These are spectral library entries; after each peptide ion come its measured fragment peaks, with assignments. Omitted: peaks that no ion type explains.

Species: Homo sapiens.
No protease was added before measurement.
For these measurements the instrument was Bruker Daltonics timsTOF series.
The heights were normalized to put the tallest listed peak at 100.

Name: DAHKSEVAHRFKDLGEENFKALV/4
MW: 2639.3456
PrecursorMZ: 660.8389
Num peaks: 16
430.299 1 y4
452.221 1 b4
688.662 2 b18^3
691.409 3 y6
820.453 2 y7
1196.587 2 b21-18^2
1634.826 1 b14
1820.896 5 b16
1949.910 7 b17
2211.041 2 b19
2317.215 3 y20
2410.177 12 b21
2454.266 7 y21
2495.264 10 a22
2523.281 13 b22
2640.336 100 p
Probability correct: 99%